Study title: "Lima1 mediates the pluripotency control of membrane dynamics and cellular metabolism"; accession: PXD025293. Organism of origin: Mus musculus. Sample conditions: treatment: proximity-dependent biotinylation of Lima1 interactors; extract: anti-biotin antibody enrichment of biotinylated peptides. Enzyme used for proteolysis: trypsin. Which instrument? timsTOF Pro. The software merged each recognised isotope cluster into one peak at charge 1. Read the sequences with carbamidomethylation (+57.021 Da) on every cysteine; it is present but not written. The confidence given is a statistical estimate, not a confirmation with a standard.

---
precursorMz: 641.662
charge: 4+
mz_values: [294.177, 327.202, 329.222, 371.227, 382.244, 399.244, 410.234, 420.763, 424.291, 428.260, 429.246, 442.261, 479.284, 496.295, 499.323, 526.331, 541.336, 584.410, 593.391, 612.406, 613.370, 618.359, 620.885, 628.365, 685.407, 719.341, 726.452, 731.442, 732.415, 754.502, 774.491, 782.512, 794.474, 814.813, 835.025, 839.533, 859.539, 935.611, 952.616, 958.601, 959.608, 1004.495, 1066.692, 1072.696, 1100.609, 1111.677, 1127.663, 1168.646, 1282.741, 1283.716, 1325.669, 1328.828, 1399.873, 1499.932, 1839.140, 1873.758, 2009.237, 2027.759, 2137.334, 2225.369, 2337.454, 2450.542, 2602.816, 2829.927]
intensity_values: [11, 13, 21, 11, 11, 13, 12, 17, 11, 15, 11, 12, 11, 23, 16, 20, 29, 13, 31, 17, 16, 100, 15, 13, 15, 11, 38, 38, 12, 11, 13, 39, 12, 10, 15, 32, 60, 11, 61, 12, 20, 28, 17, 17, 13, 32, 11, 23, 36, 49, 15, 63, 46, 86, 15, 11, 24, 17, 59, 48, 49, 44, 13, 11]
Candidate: ILLSKGLGLGIVAGSLLVKLPQVFK
Chance of being right: 99%
Molecular formula: C123H215N29O29 | Monoisotopic mass: 2562.6241 Da | Intensity explained: 42% | Bond coverage: 16 of 24 | From protein: Mannose-P-dolichol utilization defect 1 protein (Mpdu1, Q9R0Q9) | Location: 40-64 | Taxon: Mus musculus | Precursor neutral mass: 2562.619 Da
Annotation: 294.177 [y2]; 618.359 [y5]; 731.442 [y6]; 859.539 [y7]; 958.601 [y8]; 1328.828 [y12]; 1399.873 [y13]; 835.025 [y16(2+)]; 1839.140 [y18]; 2009.237 [y20]; 2137.334 [y21]; 2337.454 [y23]; 2450.542 [y24]; 612.406 [b6]; 782.512 [b8]; 952.616 [b10]; 584.410 [a6]; 371.227 [internal-GSLL]